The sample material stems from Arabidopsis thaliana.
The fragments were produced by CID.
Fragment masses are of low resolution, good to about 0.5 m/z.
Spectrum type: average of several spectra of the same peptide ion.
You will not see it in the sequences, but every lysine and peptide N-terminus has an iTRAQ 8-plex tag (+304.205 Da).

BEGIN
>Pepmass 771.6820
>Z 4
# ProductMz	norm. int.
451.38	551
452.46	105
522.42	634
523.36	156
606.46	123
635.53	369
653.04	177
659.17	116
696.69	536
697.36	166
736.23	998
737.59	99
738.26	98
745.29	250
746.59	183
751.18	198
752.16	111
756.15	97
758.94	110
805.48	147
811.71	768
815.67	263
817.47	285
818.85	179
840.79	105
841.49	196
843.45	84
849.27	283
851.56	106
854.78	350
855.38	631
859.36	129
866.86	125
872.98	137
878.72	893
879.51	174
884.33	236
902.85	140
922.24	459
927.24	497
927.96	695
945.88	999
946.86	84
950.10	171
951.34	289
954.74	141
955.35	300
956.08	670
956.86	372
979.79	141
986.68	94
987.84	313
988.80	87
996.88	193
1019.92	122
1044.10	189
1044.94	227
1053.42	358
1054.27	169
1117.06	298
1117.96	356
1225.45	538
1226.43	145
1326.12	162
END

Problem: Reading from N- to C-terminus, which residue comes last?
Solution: Lysine, i.e. K.

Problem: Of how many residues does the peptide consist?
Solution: A total of 20 residues.

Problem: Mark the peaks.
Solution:
mz,ion
945.88,b12²⁺
522.42,y2
451.38,y1
1225.45,b17²⁺
635.53,y3
1053.42,b14²⁺
1117.96,y18²⁺
1117.06,b15²⁺
815.67,b9²⁺
751.18,b8²⁺
996.88,b13²⁺
746.59,y4-H2O
523.36,y2 iso1
979.79,y6
902.85,b11²⁺
859.36,b10²⁺
606.46,b5²⁺
851.56,y5
452.46,y1 iso1
986.68,y16²⁺

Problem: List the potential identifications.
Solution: LKDFVSAMESSSTIQSEIAK
Est. probability: 0.99

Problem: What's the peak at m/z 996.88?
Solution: m/z 996.88 is identified as b13²⁺, representing the first 13 residues (LKDFVSAMESSST), charge 2+.